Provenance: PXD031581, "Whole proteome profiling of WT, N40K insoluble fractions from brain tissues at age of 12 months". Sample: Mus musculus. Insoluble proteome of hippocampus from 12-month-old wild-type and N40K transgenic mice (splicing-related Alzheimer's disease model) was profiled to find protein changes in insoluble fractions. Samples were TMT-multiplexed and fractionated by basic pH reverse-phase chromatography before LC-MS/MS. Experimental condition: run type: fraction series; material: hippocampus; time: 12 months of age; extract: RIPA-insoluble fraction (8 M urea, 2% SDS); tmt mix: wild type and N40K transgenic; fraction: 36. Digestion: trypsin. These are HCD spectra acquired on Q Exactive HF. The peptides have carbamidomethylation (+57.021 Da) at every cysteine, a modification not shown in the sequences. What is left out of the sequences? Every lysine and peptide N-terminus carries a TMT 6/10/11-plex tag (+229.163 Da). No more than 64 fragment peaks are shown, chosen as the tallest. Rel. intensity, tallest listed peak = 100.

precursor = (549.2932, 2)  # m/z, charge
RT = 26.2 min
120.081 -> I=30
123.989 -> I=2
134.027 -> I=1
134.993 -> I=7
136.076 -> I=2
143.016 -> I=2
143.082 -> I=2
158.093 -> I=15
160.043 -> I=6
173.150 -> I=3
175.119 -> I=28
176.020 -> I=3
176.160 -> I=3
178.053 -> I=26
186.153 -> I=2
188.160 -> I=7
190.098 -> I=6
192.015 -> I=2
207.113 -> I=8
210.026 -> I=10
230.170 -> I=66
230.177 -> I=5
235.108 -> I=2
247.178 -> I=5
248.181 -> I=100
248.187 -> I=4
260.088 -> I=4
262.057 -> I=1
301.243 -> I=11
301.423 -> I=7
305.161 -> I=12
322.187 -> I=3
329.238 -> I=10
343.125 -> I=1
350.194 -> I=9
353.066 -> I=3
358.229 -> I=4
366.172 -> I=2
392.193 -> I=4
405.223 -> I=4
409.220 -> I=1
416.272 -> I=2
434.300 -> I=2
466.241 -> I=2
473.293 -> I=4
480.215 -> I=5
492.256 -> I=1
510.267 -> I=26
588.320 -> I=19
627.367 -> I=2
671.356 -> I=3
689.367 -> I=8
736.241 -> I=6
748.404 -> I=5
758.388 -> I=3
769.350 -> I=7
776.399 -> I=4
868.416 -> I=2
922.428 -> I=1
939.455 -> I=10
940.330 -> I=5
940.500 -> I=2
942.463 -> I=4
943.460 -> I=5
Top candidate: VSGDTSFR
Chance of being right: 0.99
Alternative assignments: -
Elemental formula: C44[13C]4H77N12[15N]O16
Matched intensity: 48%
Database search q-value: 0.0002
Source protein: Protocadherin-8 (Pcdh8, Q7TSK3)
Position in protein: 57-64
Taxon: Mus musculus
Neutral mass: 1096.572 Da
Ion assignments:
- 120.08: imm. F
- 158.09: y1-NH3
- 175.12: y1
- 230.17: cleaved tag
- 260.09: internal-SGD
- 301.24: a1
- 305.16: y2-NH3
- 322.19: y2
- 329.24: b1
- 392.19: y3-NH3
- 409.22: y3
- 416.27: b2
- 473.29: b3
- 492.26: y4-H2O
- 510.27: y4
- 588.32: b4
- 671.36: b5-H2O
- 689.37: b5
- 748.40: a6
- 758.39: b6-H2O
- 769.35: y7
- 776.40: b6